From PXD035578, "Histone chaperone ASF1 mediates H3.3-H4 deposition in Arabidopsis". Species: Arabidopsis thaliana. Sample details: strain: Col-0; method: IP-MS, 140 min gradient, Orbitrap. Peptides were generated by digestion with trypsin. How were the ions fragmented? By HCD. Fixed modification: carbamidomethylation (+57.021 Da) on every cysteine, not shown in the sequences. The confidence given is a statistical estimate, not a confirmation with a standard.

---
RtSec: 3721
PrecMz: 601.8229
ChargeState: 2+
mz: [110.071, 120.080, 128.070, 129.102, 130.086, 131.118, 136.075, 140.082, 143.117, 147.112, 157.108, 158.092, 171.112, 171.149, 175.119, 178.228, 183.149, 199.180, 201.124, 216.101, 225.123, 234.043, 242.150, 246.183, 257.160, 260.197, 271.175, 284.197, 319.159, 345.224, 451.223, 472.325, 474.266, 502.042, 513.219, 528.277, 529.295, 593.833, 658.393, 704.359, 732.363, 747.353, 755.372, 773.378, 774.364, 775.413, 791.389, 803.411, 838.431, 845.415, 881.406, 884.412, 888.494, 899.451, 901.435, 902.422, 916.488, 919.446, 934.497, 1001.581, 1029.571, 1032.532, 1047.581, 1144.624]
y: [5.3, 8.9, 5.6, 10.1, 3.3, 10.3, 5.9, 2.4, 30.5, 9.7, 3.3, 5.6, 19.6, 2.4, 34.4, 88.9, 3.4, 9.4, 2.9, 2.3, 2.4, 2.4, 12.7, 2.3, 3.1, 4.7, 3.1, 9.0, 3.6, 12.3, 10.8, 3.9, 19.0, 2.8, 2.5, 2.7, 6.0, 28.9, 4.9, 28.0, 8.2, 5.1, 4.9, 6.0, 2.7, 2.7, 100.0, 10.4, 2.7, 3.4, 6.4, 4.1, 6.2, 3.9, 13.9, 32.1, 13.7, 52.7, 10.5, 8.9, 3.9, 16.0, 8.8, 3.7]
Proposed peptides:
1. GLLQSTEEAVR (secure, 99%)
Mods: none | Calculated mass: 1201.6303 Da | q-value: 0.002 | Stretches of unproven order: G1-L2, T6-E7, A9-V10
Matched peaks: a2 = 143.12, y1-18 = 157.11, y1-17 = 158.09, b2 = 171.11, y1 = 175.12, LQ internal = 242.15, y2-17 = 257.16, b3 = 284.20, y3 = 345.22, y8-18(2+) = 451.22, y4 = 474.27, y6 = 704.36, y7-18 = 773.38, y7-17 = 774.36, y7 = 791.39, y8-18 = 901.44, y8-17 = 902.42, y8 = 919.45, y9 = 1032.53